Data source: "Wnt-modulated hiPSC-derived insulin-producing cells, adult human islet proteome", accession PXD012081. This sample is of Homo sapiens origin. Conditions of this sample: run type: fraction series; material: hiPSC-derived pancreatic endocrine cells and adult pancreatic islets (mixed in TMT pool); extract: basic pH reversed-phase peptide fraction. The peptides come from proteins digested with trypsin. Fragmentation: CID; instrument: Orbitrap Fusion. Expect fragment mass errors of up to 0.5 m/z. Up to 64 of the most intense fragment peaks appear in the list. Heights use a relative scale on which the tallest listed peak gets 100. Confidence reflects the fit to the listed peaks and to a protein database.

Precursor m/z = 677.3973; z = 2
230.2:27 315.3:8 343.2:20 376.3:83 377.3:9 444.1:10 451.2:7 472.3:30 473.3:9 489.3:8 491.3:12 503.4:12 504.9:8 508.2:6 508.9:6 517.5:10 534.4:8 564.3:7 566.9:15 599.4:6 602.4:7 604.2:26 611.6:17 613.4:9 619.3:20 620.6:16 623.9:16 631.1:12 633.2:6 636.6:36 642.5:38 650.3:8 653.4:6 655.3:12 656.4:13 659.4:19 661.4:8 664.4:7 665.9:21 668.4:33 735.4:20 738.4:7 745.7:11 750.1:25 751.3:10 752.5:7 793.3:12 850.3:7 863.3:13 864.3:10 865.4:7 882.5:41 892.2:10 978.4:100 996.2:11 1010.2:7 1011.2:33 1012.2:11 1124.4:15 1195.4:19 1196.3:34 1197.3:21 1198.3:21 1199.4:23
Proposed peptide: [TMT6plex]-LEFMLDK[TMT6plex]
Confidence: 0.99
Modifications: a TMT 6/10/11-plex tag on the N-terminus and a TMT 6/10/11-plex tag on K7
Molecular formula: C57[13C]8H106N10[15N]2O16S
Explained intensity: 39%
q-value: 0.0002
Protein match: PDZ domain-containing protein 8 (PDZD8, Q8NEN9)
Residues: 1036-1042
Species: Homo sapiens
Precursor neutral mass: 1352.780 Da
Ions assigned: 376.3 = y1 | 491.3 = y2 | 604.2 = y3 | 735.4 = y4 | 882.5 = y5 | 343.2 = b1 | 472.3 = b2 | 619.3 = b3 | 863.3 = b5 | 978.4 = b6 | 602.4 = b3-17 | 315.3 = a1 | 668.4 = precursor-18^2 | 377.3 = y1 13C | 473.3 = b2 13C